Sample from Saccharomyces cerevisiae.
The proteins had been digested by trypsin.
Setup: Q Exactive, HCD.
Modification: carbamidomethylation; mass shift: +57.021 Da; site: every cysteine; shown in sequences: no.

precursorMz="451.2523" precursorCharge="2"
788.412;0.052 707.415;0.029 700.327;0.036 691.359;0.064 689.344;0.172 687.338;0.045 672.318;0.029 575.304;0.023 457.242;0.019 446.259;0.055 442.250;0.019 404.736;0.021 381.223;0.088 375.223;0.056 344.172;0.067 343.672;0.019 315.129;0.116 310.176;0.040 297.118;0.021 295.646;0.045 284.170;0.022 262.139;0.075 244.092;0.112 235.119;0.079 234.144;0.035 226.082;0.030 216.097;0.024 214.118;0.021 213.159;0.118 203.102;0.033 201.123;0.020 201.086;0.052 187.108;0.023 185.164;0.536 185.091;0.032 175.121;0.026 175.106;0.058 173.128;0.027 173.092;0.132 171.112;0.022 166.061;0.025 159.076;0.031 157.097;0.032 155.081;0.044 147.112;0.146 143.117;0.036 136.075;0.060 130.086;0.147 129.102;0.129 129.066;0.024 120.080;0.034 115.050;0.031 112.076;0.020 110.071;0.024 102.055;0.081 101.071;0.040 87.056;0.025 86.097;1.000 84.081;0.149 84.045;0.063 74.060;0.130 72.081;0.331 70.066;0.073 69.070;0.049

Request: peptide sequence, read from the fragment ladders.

Charge 2+ and m/z 451.2523 put the neutral mass of the precursor at 900.490 Da.

We read the y series from the C-terminus, starting from water plus a proton (19.018):
y1 147.112: +128.094 = K
y2 262.139: +115.027 = D
y3 375.223: +113.084 = L/I
y4 446.259: +71.036 = A
y5 575.304: +129.045 = E
y6 689.344: +114.040 = N
y7 788.412: +99.068 = V
From the final y ion to the whole peptide (MH+): 113.09 = L/I

The match is IVNEALDK (calculated mass 900.492 Da). The ladders do not distinguish L from I.

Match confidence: 0.99
Annotated peaks:
86.097: imm. L/I
185.164: a2
72.081: imm. V
689.344: y6
84.081: imm. K-NH3
130.086: y1-NH3
147.112: y1
173.092: internal EA-CO
129.102: y1-H2O
213.159: b2
315.129: internal NEA
244.092: internal NE
102.055: imm. E
262.139: y2
84.045: imm. E-H2O
375.223: y3
446.259: y4
201.086: internal EA
788.412: y7
310.176: b3-NH3
226.082: internal NE-H2O
672.318: y6-NH3
87.056: imm. N
216.097: internal NE-CO
575.304: y5
297.118: internal NEA-H2O
214.118: internal VN
442.250: parent-H2O^2+